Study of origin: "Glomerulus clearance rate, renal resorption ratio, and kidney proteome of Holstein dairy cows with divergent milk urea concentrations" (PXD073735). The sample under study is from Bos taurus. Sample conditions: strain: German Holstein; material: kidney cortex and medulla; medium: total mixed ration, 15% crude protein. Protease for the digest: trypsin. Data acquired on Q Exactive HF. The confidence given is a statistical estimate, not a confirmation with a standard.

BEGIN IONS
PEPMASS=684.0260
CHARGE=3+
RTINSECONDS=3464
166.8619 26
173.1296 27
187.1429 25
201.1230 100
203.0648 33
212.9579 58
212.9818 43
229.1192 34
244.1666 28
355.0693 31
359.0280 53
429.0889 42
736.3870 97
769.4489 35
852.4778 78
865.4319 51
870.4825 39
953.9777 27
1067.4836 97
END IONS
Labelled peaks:
a2: 201.1230
internal SD: 203.0648
b2: 229.1192
y6: 736.3870
b7: 769.4489
b8-H2O: 852.4778
y7: 865.4319
b8: 870.4825
y9: 1067.4836
Peptide call: DLTKPTITISDEPDTLYK
Match probability: 0.90
Formula: C91H148N20O33
Calculated monoisotopic mass: 2049.0518 Da
Precursor error: +2.1 ppm
Protein match: Small ribosomal subunit protein uS10m (MRPS10, P82670)
Organism: Bos taurus
Order not shown by the fragments: D1-L2, T3-I7, S10-D11, P13-K18